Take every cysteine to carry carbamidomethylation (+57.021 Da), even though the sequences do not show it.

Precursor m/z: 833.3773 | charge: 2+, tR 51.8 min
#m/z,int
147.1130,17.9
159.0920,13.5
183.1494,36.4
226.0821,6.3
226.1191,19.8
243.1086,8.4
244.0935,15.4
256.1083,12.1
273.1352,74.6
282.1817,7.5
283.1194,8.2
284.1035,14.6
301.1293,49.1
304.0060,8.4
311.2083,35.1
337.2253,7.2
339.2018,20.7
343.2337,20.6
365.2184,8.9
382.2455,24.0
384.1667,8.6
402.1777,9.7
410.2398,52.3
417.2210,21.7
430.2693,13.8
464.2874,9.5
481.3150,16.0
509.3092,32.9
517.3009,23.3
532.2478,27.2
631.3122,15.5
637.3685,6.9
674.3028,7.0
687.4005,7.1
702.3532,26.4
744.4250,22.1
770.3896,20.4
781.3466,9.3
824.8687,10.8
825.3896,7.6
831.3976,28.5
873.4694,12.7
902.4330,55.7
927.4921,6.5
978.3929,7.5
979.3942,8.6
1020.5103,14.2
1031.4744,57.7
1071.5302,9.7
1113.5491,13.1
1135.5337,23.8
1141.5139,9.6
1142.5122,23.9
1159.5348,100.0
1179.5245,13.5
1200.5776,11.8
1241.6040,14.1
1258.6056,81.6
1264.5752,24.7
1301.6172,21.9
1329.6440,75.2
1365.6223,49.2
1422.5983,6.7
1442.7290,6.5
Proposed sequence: NWTEDM(ox)EGGISSPVK
ID confidence: confident
Modifications: oxidation on M6 | Chemical formula: C70H108N18O27S | Monoisotopic mass: 1664.7352 Da | Bonds covered: 11 of 14 | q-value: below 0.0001 | From protein: Nuclear factor 1 (NFIC, A0AAA9TBG7) | Organism: Bos taurus | Measured neutral mass: 1664.740 Da
Interpreted peaks: 147.1130 = y1 +K | 343.2337 = y3 +PV | 430.2693 = y4 +S | 517.3009 = y5 +S | 687.4005 = y7 +GI | 744.4250 = y8 +G | 873.4694 = y9 +E | 1020.5103 = y10 +M(ox) | 1135.5337 = y11 +D | 1264.5752 = y12 +E | 1365.6223 = y13 +T | 301.1293 = b2 +NW | 402.1777 = b3 +T | 1071.5302 = y11-CH4SO | 1200.5776 = y12-CH4SO | 1301.6172 = y13-CH4SO | 674.3028 = y13-H2O²⁺ | 283.1194 = b2-H2O | 284.1035 = b2-NH3 | 384.1667 = b3-H2O | 273.1352 = a2 | 824.8687 = p-NH3²⁺ | 226.0821 = int. EGG-H2O | 244.0935 = int. EGG | 159.0920 = immonium W

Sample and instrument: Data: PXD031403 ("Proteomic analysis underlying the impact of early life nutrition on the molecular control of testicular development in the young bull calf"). Material from Bos taurus was analysed. The digestion used trypsin. Instrument: Q Exactive; fragmentation: HCD.